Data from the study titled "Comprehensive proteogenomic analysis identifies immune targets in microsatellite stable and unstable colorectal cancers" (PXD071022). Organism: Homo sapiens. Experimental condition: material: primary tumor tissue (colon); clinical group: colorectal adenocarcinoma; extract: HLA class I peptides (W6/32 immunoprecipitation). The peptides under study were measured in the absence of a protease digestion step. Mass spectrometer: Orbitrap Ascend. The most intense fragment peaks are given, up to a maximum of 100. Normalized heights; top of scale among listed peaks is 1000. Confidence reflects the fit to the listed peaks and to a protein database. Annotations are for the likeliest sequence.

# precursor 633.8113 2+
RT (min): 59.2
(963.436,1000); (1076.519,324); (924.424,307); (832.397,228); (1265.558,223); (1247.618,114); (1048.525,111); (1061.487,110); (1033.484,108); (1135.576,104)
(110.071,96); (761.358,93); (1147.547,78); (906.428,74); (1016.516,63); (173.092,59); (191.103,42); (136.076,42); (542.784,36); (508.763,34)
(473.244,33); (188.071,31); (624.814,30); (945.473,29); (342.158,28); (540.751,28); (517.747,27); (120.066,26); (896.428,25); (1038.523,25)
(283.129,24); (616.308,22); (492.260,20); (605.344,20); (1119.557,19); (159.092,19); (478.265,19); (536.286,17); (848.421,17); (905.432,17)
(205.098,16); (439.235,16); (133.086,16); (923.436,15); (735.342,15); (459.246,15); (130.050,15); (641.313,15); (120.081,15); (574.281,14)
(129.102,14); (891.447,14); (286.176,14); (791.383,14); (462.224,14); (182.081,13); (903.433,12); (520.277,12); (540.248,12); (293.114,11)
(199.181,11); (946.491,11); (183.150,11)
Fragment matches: 120.066: y1, 191.103: y2, 891.447: y9, 1038.523: y10, 1135.576: y11, 791.383: b7, 963.436: b9, 1076.519: b10, 1147.547: b11, 574.281: b11^2, 173.092: y2-H2O, 286.176: y3-H2O, 1048.525: a10, 1119.557: a11, 120.081: imm F
Top candidate: MPFRTGTGDIAT
Match confidence: very strong
Modified residues: none | Formula: C54H87N15O18S | Share of listed intensity explained: 46% | Bonds covered: 7 of 11 | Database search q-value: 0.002 | Neutral mass: 1265.608 Da